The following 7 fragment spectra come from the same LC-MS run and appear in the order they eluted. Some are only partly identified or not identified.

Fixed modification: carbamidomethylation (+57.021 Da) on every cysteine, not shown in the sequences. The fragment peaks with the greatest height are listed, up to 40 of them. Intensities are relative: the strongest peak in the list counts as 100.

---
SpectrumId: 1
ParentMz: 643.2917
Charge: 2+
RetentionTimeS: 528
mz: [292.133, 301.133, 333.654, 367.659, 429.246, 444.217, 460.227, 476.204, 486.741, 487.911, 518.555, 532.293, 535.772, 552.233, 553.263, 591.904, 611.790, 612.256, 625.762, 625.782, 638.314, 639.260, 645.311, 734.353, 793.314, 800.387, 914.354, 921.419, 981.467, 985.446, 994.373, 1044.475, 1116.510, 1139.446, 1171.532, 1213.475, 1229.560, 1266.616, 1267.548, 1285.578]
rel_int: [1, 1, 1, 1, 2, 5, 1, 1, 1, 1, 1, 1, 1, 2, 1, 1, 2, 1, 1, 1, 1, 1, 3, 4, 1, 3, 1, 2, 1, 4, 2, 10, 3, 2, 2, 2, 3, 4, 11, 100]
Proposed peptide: GGWNHSSMGPGAK - 85%
Modifications: none
Calculated monoisotopic mass: 1284.5670 Da
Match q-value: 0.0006
Protein: L-glutamate gamma-semialdehyde dehydrogenase (Amuc_2066, B2UPA5)
Observed mass: 1284.569 Da
Fragment annotation: 301.13 is b3, 429.25 is y5, 552.23 is b5, 639.26 is b6, 734.35 is y8, 914.35 is b9, 985.45 is y10, 994.37 is b10-NH3, 1139.45 is b12, 1171.53 is y11, 1285.58 is parent

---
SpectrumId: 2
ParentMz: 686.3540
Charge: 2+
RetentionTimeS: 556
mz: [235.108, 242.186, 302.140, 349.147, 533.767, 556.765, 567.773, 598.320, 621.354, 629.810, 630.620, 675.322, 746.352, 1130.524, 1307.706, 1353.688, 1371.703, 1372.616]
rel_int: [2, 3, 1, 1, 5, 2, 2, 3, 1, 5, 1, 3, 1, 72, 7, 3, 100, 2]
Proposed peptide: LKPGTEAGM[+15.9949]QAPR - 85%
Modifications: oxidation on M9
Calculated monoisotopic mass: 1370.6976 Da
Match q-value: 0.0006
Protein: Thioredoxin domain (Amuc_0147, B2ULU7)
Observed mass: 1370.693 Da
Fragment annotation: 242.19 is b2, 556.77 is y11-H2O 2+, 629.81 is y12 2+, 675.32 is y6, 746.35 is y7, 1130.52 is y11, 1371.70 is parent

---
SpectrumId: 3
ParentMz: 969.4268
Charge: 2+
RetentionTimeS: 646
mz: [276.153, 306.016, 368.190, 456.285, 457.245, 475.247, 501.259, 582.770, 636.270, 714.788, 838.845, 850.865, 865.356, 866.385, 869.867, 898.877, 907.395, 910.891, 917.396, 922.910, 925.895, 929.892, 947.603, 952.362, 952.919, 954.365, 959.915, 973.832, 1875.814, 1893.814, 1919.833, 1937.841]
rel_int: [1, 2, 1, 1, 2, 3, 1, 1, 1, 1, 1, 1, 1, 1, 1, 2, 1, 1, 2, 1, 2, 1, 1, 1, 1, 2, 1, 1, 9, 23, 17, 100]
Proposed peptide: KAATEQASTICDYAQEK plus an aluminium ion in place of three protons (+23.958 Da), site not determined - 40%
Observed mass: 1936.839 Da
Fragment annotation: 276.15 is y2, 457.25 is y4-H2O, 475.25 is y4, 501.26 is b5, 869.87 is y15 2+, 1937.84 is parent

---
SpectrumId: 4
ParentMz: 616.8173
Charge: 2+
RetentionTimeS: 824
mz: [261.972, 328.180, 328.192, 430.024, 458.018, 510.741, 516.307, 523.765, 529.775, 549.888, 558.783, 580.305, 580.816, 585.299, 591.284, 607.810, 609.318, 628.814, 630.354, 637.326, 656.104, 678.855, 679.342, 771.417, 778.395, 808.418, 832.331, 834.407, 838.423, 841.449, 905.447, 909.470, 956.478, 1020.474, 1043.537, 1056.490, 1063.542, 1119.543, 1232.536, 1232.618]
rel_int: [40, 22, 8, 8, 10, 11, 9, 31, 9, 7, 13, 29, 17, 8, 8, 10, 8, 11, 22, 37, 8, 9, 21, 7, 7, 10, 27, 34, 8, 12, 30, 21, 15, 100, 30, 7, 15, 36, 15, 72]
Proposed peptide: IVDAGM[+15.9949]NDLIR - 99%
Modifications: oxidation on M6
Calculated monoisotopic mass: 1231.6231 Da
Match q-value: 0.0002
Protein: Diaminopimelate decarboxylase (lysA, B2UQ22)
Observed mass: 1231.620 Da
Fragment annotation: 510.74 is y9 2+, 516.31 is y4, 607.81 is parent-H2O 2+, 630.35 is y5, 834.41 is y7, 841.45 is y8-CH4SO, 905.45 is y8, 956.48 is y9-CH4SO, 1020.47 is y9, 1119.54 is y10, 1232.62 is parent

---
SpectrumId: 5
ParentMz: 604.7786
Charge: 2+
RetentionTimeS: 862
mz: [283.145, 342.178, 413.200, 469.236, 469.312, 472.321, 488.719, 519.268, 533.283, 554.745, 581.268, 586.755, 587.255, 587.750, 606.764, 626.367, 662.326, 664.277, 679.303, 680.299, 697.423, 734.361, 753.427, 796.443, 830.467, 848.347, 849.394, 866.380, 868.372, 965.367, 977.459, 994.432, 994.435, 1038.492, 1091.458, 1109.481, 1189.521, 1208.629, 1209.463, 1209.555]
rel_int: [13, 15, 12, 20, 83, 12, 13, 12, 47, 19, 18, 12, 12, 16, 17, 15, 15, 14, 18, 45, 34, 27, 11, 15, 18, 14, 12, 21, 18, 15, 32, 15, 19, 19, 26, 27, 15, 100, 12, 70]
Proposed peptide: VNQWCNVMR isolated at M+2 - 65%
Observed mass: 1207.543 Da (M+2 peak)
Fragment annotation: 342.18 is b3, 488.72 is y7-NH3 2+, 519.27 is y4, 679.30 is y5, 848.35 is y6-NH3

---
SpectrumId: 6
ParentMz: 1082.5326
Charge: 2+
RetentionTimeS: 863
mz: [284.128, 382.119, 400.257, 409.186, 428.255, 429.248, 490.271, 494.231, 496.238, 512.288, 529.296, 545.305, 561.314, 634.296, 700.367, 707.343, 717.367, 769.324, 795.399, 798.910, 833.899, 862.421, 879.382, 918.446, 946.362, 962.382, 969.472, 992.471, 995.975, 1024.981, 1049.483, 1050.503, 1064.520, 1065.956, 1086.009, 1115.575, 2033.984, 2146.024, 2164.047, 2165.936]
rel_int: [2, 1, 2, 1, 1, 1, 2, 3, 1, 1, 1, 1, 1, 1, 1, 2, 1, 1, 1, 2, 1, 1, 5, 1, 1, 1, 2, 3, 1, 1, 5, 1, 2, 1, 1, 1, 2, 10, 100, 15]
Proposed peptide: VGATVTSTNGQVGIGDNVSMEK - 90%
Modifications: none
Calculated monoisotopic mass: 2163.0478 Da
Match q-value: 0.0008
Protein: Outer membrane autotransporter barrel domain protein (Amuc_0687, B2UPY9)
Observed mass: 2163.051 Da
Fragment annotation: 400.26 is a5, 428.26 is b5, 494.23 is y4, 529.30 is b6, 707.34 is y6, 717.37 is b8, 879.38 is y8, 918.45 is y18 2+, 992.47 is y9, 995.98 is y20-NH3 2+, 1049.48 is y10, 1115.58 is b12, 2164.05 is parent

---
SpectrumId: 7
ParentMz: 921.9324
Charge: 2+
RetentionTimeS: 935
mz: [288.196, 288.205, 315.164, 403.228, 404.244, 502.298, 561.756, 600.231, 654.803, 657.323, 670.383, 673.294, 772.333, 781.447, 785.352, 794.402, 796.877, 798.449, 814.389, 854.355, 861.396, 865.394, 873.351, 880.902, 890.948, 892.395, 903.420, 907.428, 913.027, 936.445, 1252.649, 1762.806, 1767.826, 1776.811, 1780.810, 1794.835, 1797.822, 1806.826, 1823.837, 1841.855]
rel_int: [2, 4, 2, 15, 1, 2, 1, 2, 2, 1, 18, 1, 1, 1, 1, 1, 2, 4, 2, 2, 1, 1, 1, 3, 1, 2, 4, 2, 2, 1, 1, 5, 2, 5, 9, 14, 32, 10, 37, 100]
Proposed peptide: no reliable match
Observed mass: 1841.850 Da

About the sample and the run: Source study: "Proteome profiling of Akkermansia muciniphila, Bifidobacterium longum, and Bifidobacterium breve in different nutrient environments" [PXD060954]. The sample material stems from Akkermansia muciniphila ATCC BAA-835. Sample conditions: strain: ATCC BAA-835; treatment: monoculture; medium: BHI base medium; material: cell pellet; time: 24 h. Cleavage enzyme: trypsin. Which instrument? timsTOF Pro.